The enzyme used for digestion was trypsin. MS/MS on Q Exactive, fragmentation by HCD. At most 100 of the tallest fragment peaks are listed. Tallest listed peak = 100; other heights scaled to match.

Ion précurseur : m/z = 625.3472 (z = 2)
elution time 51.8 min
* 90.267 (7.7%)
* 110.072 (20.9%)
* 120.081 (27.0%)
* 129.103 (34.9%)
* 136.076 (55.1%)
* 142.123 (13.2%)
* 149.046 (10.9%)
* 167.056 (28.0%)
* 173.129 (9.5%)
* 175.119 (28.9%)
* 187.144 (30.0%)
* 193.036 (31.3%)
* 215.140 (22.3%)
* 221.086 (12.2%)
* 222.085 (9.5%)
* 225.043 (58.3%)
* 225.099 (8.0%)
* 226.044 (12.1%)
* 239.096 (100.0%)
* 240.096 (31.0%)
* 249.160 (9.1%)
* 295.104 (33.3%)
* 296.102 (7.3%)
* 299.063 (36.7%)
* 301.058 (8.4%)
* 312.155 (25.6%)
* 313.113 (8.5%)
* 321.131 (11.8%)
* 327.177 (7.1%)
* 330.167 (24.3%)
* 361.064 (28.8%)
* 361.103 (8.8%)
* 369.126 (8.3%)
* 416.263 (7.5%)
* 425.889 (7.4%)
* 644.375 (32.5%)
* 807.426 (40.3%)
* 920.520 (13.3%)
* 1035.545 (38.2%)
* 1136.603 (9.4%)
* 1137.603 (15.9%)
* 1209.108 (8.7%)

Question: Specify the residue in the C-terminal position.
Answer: R, that is, arginine.

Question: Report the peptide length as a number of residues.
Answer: The peptide is 10 residues long.

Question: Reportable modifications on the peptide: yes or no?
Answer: No, none.

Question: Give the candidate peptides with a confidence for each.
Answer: ITDLYEVLQR
Confidence: confident
Also possible: n/a

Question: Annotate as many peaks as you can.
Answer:
ion	m/z
y1	175.12
y3	416.26
y5	644.38
y6	807.43
y7	920.52
y8	1035.55
y9	1136.60
b2	215.14
b3	330.17
b3-H2O	312.16
a2	187.14
immonium Y	136.08

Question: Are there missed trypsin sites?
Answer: Zero missed sites.

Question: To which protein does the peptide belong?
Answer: Vacuolar proton translocating ATPase 100 kDa subunit (vatM, Q54E04), residues 279 to 288.

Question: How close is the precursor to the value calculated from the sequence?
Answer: The error is +6.8 ppm relative to the theoretical m/z of 625.3430.